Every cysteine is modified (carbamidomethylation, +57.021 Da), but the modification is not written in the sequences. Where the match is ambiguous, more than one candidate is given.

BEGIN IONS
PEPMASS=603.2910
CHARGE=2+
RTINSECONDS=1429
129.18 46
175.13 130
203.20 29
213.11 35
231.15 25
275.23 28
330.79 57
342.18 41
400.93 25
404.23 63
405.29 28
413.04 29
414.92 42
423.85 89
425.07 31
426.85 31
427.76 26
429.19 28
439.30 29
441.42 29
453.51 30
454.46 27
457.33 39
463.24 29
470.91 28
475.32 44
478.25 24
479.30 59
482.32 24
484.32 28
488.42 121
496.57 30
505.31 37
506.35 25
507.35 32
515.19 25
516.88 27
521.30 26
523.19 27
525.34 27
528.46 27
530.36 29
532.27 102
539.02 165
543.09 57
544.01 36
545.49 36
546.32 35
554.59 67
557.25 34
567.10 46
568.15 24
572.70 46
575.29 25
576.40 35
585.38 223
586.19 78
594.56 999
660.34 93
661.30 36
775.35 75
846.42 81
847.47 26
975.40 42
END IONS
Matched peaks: 175.13 is y1 +R, 404.23 is y3 +ND, 532.27 is y4 +K, 660.34 is y5 +K, 775.35 is y6 +D, 846.42 is y7 +A, 423.85 is y7^2, 975.40 is y8 +E, 488.42 is y8^2, 539.02 is y9^2 +T, 231.15 is b2 +ET, 515.19 is y4-NH3, 213.11 is b2-H2O, 342.18 is b3-H2O, 594.56 is precursor-H2O^2, 661.30 is y5 iso1, 847.47 is y7 iso1
Possible sequences:
1. ETEADKKNDR: very strong, 99%
Mods: none
Elemental formula: C47H80N16O21
Theoretical neutral mass: 1204.5684 Da
Explained intensity: 54%
Cleavages seen: 8 of 9
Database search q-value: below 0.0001
Source protein: Large ribosomal subunit protein mL46 (Mrpl46, Q9EQI8)
Residues: 135-144
Order not fixed by the main ion series: N8-D9

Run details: The origin of the sample is Mus musculus. Sample details: material: foetal testis; time: embryonic day 16.5; genotype: wild type; treatment: benzonase; extract: anti-HA immunoprecipitation. The peptides result from digestion with trypsin. Acquisition: HCD on Orbitrap Fusion Lumos. Fragment m/z values are accurate only to about 0.5.